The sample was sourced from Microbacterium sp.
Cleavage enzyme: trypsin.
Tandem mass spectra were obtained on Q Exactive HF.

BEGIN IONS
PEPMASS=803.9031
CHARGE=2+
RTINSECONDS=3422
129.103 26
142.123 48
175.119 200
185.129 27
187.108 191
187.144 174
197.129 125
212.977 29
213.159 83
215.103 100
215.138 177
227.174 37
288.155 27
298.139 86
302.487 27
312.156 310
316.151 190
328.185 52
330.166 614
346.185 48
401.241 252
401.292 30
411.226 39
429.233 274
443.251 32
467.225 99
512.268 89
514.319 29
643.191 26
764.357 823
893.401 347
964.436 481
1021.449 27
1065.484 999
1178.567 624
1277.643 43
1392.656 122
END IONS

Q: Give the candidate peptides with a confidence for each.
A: LTDVLTAEPAEYER
Certainty: high, 99%
Lower-ranked matches: n/a

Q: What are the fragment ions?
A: 175.119: y(1) | 467.225: y(3) | 764.357: y(6) | 893.401: y(7) | 964.436: y(8) | 1065.484: y(9) | 1178.567: y(10) | 1277.643: y(11) | 1392.656: y(12) | 215.138: b(2) | 330.166: b(3) | 429.233: b(4) | 197.129: b(2)-H2O | 312.156: b(3)-H2O | 411.226: b(4)-H2O | 187.144: a(2) | 401.241: a(4) | 187.108: DV-CO internal | 213.159: VL internal | 215.103: DV internal | 298.139: AEP internal | 316.151: TDV internal | 328.185: DVL internal